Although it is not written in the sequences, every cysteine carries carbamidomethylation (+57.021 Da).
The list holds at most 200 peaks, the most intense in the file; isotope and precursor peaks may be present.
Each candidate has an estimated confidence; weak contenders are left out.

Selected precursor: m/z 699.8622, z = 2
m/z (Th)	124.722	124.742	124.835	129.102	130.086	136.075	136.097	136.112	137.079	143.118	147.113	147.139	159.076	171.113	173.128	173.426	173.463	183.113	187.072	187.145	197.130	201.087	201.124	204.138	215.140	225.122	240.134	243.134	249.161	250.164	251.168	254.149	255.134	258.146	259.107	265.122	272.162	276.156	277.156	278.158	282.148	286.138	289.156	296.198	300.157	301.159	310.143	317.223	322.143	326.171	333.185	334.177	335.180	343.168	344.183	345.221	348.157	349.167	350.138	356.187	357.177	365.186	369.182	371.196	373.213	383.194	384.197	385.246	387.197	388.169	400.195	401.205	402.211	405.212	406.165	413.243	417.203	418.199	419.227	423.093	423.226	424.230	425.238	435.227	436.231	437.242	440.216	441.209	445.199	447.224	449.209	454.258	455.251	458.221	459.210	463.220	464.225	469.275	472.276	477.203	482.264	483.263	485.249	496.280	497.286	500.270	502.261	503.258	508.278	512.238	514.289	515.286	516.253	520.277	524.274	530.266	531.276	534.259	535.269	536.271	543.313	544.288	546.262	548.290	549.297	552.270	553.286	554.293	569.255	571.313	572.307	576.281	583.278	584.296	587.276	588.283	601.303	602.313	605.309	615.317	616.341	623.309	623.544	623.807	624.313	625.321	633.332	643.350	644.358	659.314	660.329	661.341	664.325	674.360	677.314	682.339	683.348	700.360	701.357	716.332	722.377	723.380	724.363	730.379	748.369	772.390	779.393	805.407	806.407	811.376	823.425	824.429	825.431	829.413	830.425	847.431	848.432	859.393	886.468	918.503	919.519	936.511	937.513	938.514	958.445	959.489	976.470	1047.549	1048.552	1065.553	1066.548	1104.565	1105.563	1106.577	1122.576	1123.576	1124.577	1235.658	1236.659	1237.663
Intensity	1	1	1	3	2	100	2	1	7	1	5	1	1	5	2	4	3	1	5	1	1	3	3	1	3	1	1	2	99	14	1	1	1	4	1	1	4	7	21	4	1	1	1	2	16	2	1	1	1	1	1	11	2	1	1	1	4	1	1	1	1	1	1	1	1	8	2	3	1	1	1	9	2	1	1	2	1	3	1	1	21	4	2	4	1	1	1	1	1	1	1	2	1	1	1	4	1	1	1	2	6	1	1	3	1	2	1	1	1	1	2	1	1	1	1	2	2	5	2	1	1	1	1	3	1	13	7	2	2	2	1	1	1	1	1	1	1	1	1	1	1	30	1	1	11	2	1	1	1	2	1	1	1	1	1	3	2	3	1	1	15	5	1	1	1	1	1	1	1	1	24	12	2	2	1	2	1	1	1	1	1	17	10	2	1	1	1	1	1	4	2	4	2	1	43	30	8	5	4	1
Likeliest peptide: YLGELTVAEFEK
Assignment confidence: 99%
Chemical formula: C65H99N13O21; Calculated mass: 1397.7078 Da; Share of listed intensity explained: 80%; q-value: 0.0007; Observed mass: 1397.710 Da
Explained peaks:
136.075: imm. Y
249.161: a2
1122.576: y10
623.309: y5
1123.576: y10+i
823.425: y7
423.226: y3
277.156: b2
936.511: y8
300.157: internal LGE
722.377: y6
250.164: a2+i
552.270: y4
824.429: y7+i
624.313: y5+i
334.177: b3
937.513: y8+i
401.205: internal GELT
1124.577: y10+2i
137.079: imm. Y+i
276.156: y2
187.072: internal GE
723.380: y6+i
1235.658: y11
147.113: y1
534.259: y4-18
171.113: internal LG
258.146: y2-18
463.220: b4
1104.565: y10-18
424.230: y3+i
348.157: internal AEF
435.227: a4
272.162: internal TVA
1065.553: y9
278.158: b2+i
1236.659: y11+i
201.087: internal AE
129.102: y1-18
215.140: internal LT
201.124: internal TV
385.246: internal LTVA
301.159: internal LGE+i
477.203: internal AEFE
825.431: y7+2i
402.211: internal GELT+i
1105.563: y10-18+i
938.514: y8+2i
1066.548: y9+i
130.086: y1-17
173.128: internal TV-28
625.321: y5+2i
413.243: internal LGEL
243.134: internal EL
335.180: b3+i
159.076: internal GE-28
197.130: internal LT-18
464.225: b4+i
254.149: internal TVA-18
326.171: internal ELT-18
447.224: internal VAEF
805.407: y7-18
436.231: a4+i
918.503: y8-18
1237.663: y11+2i
282.148: internal LGE-18
406.165: internal EFE
251.168: a2+2i
1048.552: y9-18+i
405.212: y3-18
344.183: internal ELT
183.113: internal TV-18
524.274: y9-18^2
806.407: y7-18+i
1047.549: y9-18
187.145: internal LT-28
143.118: internal LG-28

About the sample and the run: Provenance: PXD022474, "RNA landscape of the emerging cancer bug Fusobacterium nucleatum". This sample is of Fusobacterium nucleatum subsp. nucleatum ATCC 23726 origin. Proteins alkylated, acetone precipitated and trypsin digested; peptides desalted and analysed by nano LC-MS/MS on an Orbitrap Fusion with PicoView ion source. The sample: strain: ATCC 23726. Digestion of the proteins employed trypsin. Note that the data were acquired on Orbitrap Fusion with HCD fragmentation.